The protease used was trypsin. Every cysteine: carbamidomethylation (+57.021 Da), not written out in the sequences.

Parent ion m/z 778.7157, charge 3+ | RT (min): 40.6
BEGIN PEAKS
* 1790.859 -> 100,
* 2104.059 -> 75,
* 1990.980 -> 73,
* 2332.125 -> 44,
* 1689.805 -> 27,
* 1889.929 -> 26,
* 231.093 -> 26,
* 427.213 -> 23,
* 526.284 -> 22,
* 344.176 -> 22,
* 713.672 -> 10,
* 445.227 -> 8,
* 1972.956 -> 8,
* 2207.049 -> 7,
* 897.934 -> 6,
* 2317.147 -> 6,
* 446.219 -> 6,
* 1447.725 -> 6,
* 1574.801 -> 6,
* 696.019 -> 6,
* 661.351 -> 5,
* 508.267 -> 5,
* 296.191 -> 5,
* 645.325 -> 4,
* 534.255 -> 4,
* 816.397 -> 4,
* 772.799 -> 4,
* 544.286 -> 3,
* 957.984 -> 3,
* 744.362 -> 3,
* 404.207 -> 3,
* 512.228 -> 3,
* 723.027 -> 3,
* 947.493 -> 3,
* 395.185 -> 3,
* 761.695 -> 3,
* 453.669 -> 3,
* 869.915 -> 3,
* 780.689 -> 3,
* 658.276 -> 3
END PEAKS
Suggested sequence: TEITVTDEDVEAELKKEQEK [0.90]
PTMs: none | Elemental formula: C98H164N24O41 | Calculated mass: 2333.1486 Da | Error: -10.0 ppm | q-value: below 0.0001 | Order not fixed by the main ion series: T1-E2, E8-K15, K16-E17, Q18-K20
Labelled peaks:
BEGIN PEAKS
* 1790.859 -> 100 y15,
* 2104.059 -> 75 y18,
* 1990.980 -> 73 y17,
* 2332.125 -> 44 unknown,
* 1689.805 -> 27 y14,
* 1889.929 -> 26 y16,
* 231.093 -> 26 unknown,
* 427.213 -> 23 b4-18,
* 526.284 -> 22 b5-18,
* 344.176 -> 22 b3,
* 713.672 -> 10 unknown,
* 445.227 -> 8 b4,
* 1972.956 -> 8 y17-18,
* 2207.049 -> 7 unknown,
* 897.934 -> 6 unknown,
* 2317.147 -> 6 unknown,
* 446.219 -> 6 unknown,
* 1447.725 -> 6 unknown,
* 1574.801 -> 6 y13,
* 696.019 -> 6 unknown,
* 661.351 -> 5 y5,
* 508.267 -> 5 unknown,
* 296.191 -> 5 unknown,
* 645.325 -> 4 unknown,
* 534.255 -> 4 unknown,
* 816.397 -> 4 unknown,
* 772.799 -> 4 unknown,
* 544.286 -> 3 unknown,
* 957.984 -> 3 unknown,
* 744.362 -> 3 unknown,
* 404.207 -> 3 y3,
* 512.228 -> 3 unknown,
* 723.027 -> 3 unknown,
* 947.493 -> 3 unknown,
* 395.185 -> 3 unknown,
* 761.695 -> 3 unknown,
* 453.669 -> 3 unknown,
* 869.915 -> 3 unknown,
* 780.689 -> 3 unknown,
* 658.276 -> 3 unknown
END PEAKS